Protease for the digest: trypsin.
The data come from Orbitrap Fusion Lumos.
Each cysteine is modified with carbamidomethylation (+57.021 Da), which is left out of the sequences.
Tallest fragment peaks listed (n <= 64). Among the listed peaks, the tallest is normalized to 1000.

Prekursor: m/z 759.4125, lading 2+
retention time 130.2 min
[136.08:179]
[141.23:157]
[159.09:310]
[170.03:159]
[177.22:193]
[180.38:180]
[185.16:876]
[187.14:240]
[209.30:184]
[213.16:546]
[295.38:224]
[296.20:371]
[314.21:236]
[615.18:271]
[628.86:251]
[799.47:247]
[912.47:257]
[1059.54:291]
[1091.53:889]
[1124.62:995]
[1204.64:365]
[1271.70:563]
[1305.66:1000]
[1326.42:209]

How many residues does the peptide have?
Residue count: 13.

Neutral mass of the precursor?
1516.810 Da, found by subtracting 1.00728 from the m/z and multiplying the difference by 2.

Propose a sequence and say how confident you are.
VLTLSERPLDFLD
Confidence in the match: confident

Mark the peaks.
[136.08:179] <n/a>
[141.23:157] <n/a>
[159.09:310] <n/a>
[170.03:159] <n/a>
[177.22:193] <n/a>
[180.38:180] <n/a>
[185.16:876] <a2>
[187.14:240] <n/a>
[209.30:184] <n/a>
[213.16:546] <b2>
[295.38:224] <n/a>
[296.20:371] <b3-H2O>
[314.21:236] <b3>
[615.18:271] <n/a>
[628.86:251] <n/a>
[799.47:247] <b7>
[912.47:257] <n/a>
[1059.54:291] <n/a>
[1091.53:889] <y9>
[1124.62:995] <b10>
[1204.64:365] <n/a>
[1271.70:563] <b11>
[1305.66:1000] <y11>
[1326.42:209] <n/a>